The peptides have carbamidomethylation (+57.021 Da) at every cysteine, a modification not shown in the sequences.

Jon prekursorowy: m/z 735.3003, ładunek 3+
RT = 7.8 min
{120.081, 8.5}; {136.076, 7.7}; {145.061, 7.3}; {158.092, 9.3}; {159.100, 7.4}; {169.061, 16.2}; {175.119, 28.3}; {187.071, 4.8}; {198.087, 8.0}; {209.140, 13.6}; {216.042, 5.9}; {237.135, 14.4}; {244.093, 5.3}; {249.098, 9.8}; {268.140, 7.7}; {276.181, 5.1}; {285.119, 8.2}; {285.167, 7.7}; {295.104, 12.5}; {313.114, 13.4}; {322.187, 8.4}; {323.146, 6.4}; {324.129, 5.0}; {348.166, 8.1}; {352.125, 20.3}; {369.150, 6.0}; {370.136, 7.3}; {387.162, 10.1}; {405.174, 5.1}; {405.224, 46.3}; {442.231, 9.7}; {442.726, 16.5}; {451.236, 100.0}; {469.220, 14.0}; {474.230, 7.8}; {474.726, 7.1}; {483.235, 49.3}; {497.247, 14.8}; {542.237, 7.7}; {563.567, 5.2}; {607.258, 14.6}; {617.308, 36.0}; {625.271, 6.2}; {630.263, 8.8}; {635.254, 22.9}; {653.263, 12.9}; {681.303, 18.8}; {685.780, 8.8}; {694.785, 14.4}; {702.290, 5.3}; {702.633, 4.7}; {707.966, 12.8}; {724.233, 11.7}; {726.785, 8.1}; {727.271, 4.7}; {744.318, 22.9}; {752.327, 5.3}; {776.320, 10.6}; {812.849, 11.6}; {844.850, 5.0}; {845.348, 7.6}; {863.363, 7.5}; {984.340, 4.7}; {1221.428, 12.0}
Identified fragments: 175.119 y1 +R | 322.187 y2 +F | 469.220 y3 +M[Oxidation] | 681.303 y5 +PD | 483.235 y7^2 +QR | 726.785 y10^2 +EY[Phospho]D | 776.320 y11^2 +V | 844.850 y12^2 +H | 187.071 b2 +EG | 244.093 b3 +G | 653.263 b7 | 752.327 b8 +V | 158.092 y1-17 | 405.224 y3-64 | 617.308 y5-64 | 451.236 y7-64^2 | 474.230 y7-18^2 | 474.726 y7-17^2 | 694.785 y10-64^2 | 744.318 y11-64^2 | 812.849 y12-64^2 | 169.061 b2-18 | 313.114 b4-18 | 370.136 b5-18 | 635.254 b7-18 | 863.363 b9-18 | 1221.428 b11-18 | 625.271 a7 | 323.146 internal GQH | 497.247 internal DQRP | 120.081 immonium F | 136.076 immonium Y | 216.042 immonium Y(ph) | 845.348 y12^2 iso1
Best candidate: EGGSGQHVEY[Phospho]DQRPDM[Oxidation]FR [confident]
PTMs: phosphorylation on Y10 and oxidation on M16 | Precursor error: +0.0 ppm | Matched intensity: 67% | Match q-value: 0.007 | Residues whose order the peaks leave open: E1-G2, S4-Q6, E9-D11, Q12-R13, P14-D15

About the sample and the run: Sampled organism(s): Arabidopsis thaliana. Experimental condition: material: recombinant GST-RCD1 protein; treatment: in vitro kinase assay with GST-PPK1; extract: TiO2 phosphopeptide enrichment. Digestion of the proteins employed trypsin. Setup: Q Exactive HF, HCD.